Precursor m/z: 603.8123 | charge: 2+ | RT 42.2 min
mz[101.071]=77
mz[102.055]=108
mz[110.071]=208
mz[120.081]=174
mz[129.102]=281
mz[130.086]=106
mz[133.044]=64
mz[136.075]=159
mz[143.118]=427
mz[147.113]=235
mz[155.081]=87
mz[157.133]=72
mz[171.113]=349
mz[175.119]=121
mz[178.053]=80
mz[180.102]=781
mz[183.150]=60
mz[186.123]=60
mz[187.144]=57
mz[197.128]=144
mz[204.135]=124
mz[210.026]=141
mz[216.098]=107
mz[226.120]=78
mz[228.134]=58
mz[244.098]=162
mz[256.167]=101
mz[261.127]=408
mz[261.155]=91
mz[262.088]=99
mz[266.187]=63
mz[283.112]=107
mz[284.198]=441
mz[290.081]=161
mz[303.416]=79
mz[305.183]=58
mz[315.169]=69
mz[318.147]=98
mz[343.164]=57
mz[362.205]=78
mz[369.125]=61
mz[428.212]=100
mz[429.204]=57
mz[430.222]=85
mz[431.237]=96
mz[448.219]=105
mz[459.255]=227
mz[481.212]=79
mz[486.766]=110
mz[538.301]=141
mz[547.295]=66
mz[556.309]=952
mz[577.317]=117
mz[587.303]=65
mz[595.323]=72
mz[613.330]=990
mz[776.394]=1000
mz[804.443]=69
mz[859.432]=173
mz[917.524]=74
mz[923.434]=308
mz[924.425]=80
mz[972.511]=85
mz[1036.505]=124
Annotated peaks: y1+ +K at 147.113 | y2+ +G at 204.135 | y3+ +T at 305.183 | y4+ +G at 362.205 | y5+ +P at 459.255 | y6+ +P at 556.309 | y7+ +G at 613.330 | y8+ +Y at 776.394 | y9+ +M[Oxidation] at 923.434 | y10+ +L at 1036.505 | b2+ +GI at 171.113 | b3+ +L at 284.198 | b4+ +M[Oxidation] at 431.237 | y1-H2O+ at 129.102 | y1-NH3+ at 130.086 | y2-H2O+ at 186.123 | y6-H2O+ at 538.301 | y7-H2O+ at 595.323 | y9-CH4SO+ at 859.432 | y10-CH4SO+ at 972.511 | b3-H2O+ at 266.187 | a2+ at 143.118 | int. GP at 155.081 | int. GTG at 216.098 | int. LM[Oxidation] at 261.127 | int. YGP at 318.147 | int. LM[Oxidation]YG at 481.212 | immonium Y at 136.075
Match: GILM[Oxidation]YGPPGTGK
Match probability: 99%
Close rivals: none in contention
Mods: oxidation on M4; Formula: C54H87N13O16S; Monoisotopic mass: 1205.6114 Da; Backbone bonds with an ion: 10 of 11; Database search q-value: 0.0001; Stretches of unproven order: G1-I2

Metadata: The protein sample was treated with trypsin for digestion. Acquisition details: instrument Q Exactive, fragmentation HCD.